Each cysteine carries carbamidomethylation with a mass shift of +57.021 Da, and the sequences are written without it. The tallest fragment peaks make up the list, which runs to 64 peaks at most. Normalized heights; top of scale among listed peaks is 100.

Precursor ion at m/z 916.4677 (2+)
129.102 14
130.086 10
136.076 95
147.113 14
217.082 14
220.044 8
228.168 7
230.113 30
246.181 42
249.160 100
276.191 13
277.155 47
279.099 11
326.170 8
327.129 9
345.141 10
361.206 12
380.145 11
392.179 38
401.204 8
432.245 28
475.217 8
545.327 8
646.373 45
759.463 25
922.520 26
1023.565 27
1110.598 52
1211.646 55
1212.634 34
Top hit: LYDTQTSTYITLADVK
Conf.: 0.99
Calculated monoisotopic mass: 1830.9251 Da | Error: -2.3 ppm | Bond coverage: 13 of 15 | Precursor neutral mass: 1830.921 Da | Residues the ladder does not order: L1-Y2, T4-Q5
Ions assigned:
129.102 14 y1-18
130.086 10 y1-17
136.076 95 Y immonium
147.113 14 y1
217.082 14 internal DT
220.044 8 none
228.168 7 y2-18
230.113 30 internal TQ
246.181 42 y2
249.160 100 a2
276.191 13 none
277.155 47 b2
279.099 11 none
326.170 8 none
327.129 9 internal DTQ-18
345.141 10 internal DTQ
361.206 12 y3
380.145 11 internal YDT
392.179 38 b3
401.204 8 internal TLAD
432.245 28 y4
475.217 8 b4-18
545.327 8 y5
646.373 45 y6
759.463 25 y7
922.520 26 y8
1023.565 27 y9
1110.598 52 y10
1211.646 55 y11
1212.634 34 none

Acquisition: Protease: trypsin. Mass spectrometer Q Exactive HF, fragmentation HCD.